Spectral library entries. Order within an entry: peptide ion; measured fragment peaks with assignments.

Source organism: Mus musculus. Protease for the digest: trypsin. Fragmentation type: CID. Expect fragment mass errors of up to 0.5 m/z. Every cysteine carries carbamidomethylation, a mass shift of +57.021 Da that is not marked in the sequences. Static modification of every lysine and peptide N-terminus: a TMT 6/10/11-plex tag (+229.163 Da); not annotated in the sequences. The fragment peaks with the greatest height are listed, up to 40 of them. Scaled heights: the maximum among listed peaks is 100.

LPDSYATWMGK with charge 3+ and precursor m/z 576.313
251.1	3	?
376.1	20	y1
426.1	4	y5++
426.8	8	?
429.3	7	?
433.3	75	y2
435.6	3	?
438.7	3	b6++
473.2	11	?
480.1	6	?
489.2	8	b7++
527.7	22	?
531.0	3	?
532.7	35	?
547.4	4	?
549.6	3	?
558.2	9	?
559.1	5	?
560.2	6	?
561.1	8	?
562.3	6	?
564.3	41	y3
567.3	6	?
570.2	46	p-H2O+++
573.1	4	?
582.2	24	b8++
627.8	17	?
647.1	8	?
647.8	100	b9++
676.3	15	b10++
720.3	4	?
756.3	7	?
757.3	6	?
857.3	3	?
870.4	9	?
876.3	7	b6
901.4	8	?
959.3	16	?
977.4	11	b7
1054.4	3	?
Estimated probability: 99%

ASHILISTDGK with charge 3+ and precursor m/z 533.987
230.1	6	?
319.7	10	b4++
376.2	58	b5++ or y1
377.0	7	?
418.8	10	?
432.9	100	y2 or b6++
434.1	8	?
448.1	6	?
455.7	24	?
457.2	6	?
467.2	15	b7-H2O++
476.3	27	b7++
484.7	6	?
485.4	8	?
491.5	5	?
497.2	11	a3
498.9	12	?
501.8	12	?
507.6	14	?
508.8	23	?
512.4	44	?
513.6	5	?
516.0	11	?
517.5	38	b8-H2O++
518.8	6	?
521.9	89	?
525.0	27	b3
527.9	47	p-H2O+++
529.3	5	y8-H2O++
548.3	30	y3
570.2	16	?
584.3	57	b9++
612.8	8	b10++
638.0	7	b4
649.1	18	y4
724.2	7	?
736.2	34	y5
737.1	10	y5 isotope
783.1	7	?
849.2	9	y6
Estimated probability: 99%